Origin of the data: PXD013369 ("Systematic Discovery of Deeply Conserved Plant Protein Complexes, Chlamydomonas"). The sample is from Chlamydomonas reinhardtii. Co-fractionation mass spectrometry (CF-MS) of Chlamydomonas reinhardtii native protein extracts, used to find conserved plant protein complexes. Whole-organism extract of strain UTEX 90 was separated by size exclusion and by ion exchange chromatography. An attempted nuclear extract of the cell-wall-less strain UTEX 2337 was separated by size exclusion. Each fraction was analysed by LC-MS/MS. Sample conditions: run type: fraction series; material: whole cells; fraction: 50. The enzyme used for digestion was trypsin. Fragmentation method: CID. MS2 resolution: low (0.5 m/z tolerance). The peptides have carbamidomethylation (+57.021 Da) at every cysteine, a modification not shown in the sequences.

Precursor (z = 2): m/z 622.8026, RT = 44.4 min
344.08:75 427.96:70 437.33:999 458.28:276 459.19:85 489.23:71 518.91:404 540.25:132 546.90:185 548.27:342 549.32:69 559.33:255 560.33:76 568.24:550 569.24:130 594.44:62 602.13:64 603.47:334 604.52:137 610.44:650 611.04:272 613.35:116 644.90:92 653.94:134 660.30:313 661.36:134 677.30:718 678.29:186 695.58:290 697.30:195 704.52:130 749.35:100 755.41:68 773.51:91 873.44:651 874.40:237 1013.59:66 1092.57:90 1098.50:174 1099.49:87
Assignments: y7++ 437.33; y5 677.30; y7 873.44; b5 568.24; y8++ 518.91; y4 548.27; y5-NH3 660.30; y7 13C 874.40; b6 697.30; y5 13C 678.29; b9 1098.50; y5-NH3 13C 661.36; a5 540.25; b5 13C 569.24; b9 13C 1099.49; a3 344.08; y4 13C 549.32
Candidate: [Gln->pyro-Glu]-QPYPVECQLK - very high
PTMs: cyclisation to pyroglutamate on the N-terminus; Theoretical neutral mass: 1243.5907 Da; Mass error: -0.1 ppm; Bonds covered: 5 of 9; Species: Chlamydomonas reinhardtii; Neutral mass: 1243.591 Da